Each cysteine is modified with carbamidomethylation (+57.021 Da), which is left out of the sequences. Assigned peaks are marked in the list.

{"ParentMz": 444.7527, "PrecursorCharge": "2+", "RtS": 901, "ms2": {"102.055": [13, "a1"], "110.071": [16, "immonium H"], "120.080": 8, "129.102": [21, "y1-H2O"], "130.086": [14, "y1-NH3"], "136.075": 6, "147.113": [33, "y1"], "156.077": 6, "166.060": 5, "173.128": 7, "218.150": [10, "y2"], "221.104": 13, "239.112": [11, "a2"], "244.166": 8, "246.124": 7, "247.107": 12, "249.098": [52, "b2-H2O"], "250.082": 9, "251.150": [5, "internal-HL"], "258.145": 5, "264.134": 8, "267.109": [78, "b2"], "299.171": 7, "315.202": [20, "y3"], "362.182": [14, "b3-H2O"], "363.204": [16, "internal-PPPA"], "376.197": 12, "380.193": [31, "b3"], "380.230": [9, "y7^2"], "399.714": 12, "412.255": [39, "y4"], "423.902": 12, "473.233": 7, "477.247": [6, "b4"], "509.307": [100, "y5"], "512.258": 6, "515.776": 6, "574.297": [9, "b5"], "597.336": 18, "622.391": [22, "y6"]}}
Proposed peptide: EHLPPPAK - 0.99
Theoretical neutral mass: 887.4865 Da
Matched intensity: 75%
Cleavages seen: 7 of 7
Protein: NADH-cytochrome b5 reductase 2 (CYB5R2, Q6BCY4)
Protein's organism: Homo sapiens
Residues whose order the peaks leave open: none

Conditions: Sample organism: Homo sapiens. Peptides were generated by digestion with trypsin. Precursor fragmentation: HCD.